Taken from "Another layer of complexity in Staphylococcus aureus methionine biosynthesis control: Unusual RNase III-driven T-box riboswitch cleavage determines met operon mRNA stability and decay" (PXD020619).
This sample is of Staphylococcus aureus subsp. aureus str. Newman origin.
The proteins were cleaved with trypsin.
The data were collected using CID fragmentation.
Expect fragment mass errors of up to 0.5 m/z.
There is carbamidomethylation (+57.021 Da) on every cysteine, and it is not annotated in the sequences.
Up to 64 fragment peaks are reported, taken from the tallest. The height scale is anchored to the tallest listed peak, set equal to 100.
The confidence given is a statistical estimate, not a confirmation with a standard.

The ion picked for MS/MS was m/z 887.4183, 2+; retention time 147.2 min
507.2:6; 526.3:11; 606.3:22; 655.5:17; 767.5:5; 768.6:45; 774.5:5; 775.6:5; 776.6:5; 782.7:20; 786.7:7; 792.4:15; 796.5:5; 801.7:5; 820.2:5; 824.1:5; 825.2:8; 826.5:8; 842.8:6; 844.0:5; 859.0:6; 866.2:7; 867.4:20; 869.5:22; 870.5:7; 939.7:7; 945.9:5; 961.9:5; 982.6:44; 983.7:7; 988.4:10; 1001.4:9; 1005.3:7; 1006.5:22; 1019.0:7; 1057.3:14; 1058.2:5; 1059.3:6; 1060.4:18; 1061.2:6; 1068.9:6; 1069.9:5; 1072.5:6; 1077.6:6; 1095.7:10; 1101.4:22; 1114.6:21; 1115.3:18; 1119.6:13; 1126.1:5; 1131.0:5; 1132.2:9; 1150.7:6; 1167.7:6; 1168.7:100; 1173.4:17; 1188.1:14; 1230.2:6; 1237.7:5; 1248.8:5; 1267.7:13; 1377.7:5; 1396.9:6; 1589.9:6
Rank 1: M[Oxidation]DDEVWDVLEEVIR[Label:13C(6)15N(4)] (confidence 99%)
Formula: C70[13C]6H118N14[15N]4O28S; Mass error: +3.0 ppm; Explained intensity: 45%; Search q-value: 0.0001; Residues whose order the peaks leave open: M1-D3, D7-V8, V12-R14
Assigned peaks:
m/z 507.2: b4
m/z 526.3: y4
m/z 606.3: b5
m/z 655.5: y5
m/z 768.6: y6
m/z 774.5: b6-H2O
m/z 792.4: b6
m/z 982.6: y8
m/z 983.7: y8 isotope
m/z 988.4: b8-H2O
m/z 1006.5: b8
m/z 1119.6: b9
m/z 1150.7: y9-H2O
m/z 1168.7: y9
m/z 1267.7: y10
m/z 1377.7: b11
m/z 1396.9: y11